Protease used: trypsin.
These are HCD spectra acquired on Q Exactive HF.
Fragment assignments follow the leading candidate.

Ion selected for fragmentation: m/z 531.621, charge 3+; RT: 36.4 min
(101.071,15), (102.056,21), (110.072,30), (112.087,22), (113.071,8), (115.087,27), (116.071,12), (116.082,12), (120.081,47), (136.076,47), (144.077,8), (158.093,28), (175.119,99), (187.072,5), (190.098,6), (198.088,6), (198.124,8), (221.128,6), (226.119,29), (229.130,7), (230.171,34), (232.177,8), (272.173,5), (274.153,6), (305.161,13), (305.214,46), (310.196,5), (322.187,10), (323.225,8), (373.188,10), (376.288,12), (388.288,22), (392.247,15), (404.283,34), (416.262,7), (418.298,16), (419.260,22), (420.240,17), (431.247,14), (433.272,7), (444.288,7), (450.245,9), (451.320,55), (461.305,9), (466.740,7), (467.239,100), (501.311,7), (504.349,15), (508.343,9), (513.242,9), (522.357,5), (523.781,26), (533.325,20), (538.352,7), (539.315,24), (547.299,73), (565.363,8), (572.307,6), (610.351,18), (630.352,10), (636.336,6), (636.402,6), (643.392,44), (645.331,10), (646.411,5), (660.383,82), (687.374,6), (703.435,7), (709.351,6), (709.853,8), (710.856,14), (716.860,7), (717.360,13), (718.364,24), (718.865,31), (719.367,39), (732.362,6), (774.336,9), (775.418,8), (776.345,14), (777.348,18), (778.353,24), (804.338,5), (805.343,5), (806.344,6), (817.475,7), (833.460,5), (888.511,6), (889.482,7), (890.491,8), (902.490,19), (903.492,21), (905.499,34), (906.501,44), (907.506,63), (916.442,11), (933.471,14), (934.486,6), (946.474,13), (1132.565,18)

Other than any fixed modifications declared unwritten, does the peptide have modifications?
Yes. Modification entry: a TMTpro tag on the N-terminus.

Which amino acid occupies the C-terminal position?
Arginine, i.e. R.

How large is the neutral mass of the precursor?
(m/z − 1.00728) × 3 = 1591.841 Da.

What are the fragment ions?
[(175.119, "y1 +R"), (322.187, "y2 +F"), (450.245, "y3 +Q"), (547.299, "y4 +P"), (274.153, "y4^2"), (660.383, "y5 +L"), (946.474, "y8 +GND"), (933.471, "b6"), (467.239, "b6^2"), (523.781, "b7^2 +L"), (572.307, "b8^2 +P"), (636.336, "b9^2 +Q"), (158.093, "y1-17"), (305.161, "y2-17"), (501.311, "b2-17"), (630.352, "b3-17"), (687.374, "b4-17"), (916.442, "b6-17"), (373.188, "internal-PQF"), (101.071, "imm. Q"), (102.056, "imm. E"), (112.087, "imm. R-17"), (120.081, "imm. F"), (305.214, "tag ion")]

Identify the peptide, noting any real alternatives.
(+304.21)-RGEGNDLPQFR (confident)

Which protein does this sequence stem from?
Serine/threonine-protein kinase BSK7 (BSK7, F4I3M3), residues 32 to 42.

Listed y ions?
y1, y2, y3, y4, y5 and y8.

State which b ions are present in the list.
b6, b7, b8 and b9.

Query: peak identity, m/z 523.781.
Ion b7^2 is the peak at m/z 523.781: the first 7 residues (RGEGNDL), charge 2+.